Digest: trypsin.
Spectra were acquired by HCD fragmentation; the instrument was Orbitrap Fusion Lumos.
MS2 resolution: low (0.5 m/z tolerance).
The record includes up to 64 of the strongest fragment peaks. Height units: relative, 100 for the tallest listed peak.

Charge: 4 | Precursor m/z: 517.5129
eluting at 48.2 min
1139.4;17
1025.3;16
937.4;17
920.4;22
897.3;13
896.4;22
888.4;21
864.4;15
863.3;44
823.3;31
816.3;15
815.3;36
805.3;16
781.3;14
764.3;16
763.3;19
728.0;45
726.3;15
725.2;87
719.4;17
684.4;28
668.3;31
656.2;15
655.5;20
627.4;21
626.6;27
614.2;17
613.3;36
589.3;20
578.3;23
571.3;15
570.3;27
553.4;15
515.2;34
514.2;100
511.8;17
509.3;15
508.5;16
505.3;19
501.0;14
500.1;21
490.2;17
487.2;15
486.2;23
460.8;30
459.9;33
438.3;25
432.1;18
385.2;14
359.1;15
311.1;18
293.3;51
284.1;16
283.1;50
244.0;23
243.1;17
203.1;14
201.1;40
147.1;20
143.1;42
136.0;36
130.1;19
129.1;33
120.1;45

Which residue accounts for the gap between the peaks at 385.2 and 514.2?
The residue mass of glutamate (E) is 129.0, which matches the gap of 129.0.

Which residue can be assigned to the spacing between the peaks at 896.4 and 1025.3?
Spacing 128.9 -> glutamate (E), residue mass 129.0.

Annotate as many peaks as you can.
| m/z | ion |
|---|---|
| 129.1 | y1-H2O+ |
| 136.0 | imm Y |
| 147.1 | y1+ |
| 359.1 | y3-NH3+ |
| 385.2 | b3+ |
| 505.3 | y4+ |
| 514.2 | b4+ |
| 515.2 | b4+ isotope |
| 570.3 | y9++ |
| 613.3 | b5+ |
| 614.2 | b5+ isotope |
| 626.6 | y10++ |
| 668.3 | y5+ |
| 684.4 | y11++ |
| 728.0 | y12++ |
| 763.3 | y6-H2O+ |
| 781.3 | y6+ |
| 815.3 | b7+ |
| 816.3 | b7+ isotope |
| 896.4 | y7+ |
| 897.3 | y7+ isotope |
| 1025.3 | y8+ |
| 1139.4 | y9+ |

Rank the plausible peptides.
  LRDEVSDLNEDLYETKK 0.99

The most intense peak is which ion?
m/z 514.2 = b4+; the first 4 residues (LRDE), charge 1+.

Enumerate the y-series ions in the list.
y1, y4, y5, y6, y7, y8, y9, y10, y11 and y12.

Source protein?
Uncharacterized protein (A0A913XQA7), residues 563 to 579.